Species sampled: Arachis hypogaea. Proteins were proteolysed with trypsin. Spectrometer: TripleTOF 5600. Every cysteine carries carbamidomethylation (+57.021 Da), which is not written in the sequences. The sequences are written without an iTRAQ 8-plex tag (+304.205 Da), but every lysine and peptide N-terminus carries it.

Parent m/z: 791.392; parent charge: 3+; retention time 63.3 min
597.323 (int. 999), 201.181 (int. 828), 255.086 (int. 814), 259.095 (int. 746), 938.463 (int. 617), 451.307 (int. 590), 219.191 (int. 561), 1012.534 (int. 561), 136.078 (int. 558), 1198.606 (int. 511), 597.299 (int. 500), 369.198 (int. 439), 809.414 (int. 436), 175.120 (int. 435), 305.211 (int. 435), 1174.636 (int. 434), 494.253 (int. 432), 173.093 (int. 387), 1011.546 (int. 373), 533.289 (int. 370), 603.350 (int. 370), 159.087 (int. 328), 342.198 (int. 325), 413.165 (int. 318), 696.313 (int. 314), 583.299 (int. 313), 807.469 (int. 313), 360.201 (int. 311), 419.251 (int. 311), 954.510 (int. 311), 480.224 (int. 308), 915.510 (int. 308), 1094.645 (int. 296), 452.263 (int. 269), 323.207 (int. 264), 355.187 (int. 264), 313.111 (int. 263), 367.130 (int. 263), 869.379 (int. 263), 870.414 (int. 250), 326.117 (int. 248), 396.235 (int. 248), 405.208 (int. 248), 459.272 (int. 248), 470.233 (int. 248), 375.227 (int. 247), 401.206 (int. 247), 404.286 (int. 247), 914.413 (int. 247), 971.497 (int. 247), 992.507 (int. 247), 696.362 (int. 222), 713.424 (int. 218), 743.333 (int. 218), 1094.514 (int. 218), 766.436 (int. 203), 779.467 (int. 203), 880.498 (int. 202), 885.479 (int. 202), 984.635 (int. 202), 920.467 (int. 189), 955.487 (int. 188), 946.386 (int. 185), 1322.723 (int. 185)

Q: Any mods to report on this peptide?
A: No modifications to list.

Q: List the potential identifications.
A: YEPLFGYFIELSDTAFR - 0.99

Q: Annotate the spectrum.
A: b(2) = 597.323; y(8) = 938.463; immonium Y = 136.078; y(10) = 1198.606; y(7) = 809.414; y(1) = 175.120; whole tag = 305.211; b(6) = 1011.546; b(4) = 807.469; b(5) = 954.510; y(7)^2 = 405.208

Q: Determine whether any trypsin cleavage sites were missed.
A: No.

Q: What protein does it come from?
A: isoleucine--tRNA ligase (Ahy_A05g024756, A0A445D7A9), residues 323 to 339 (other genes whose proteins hold it: 1).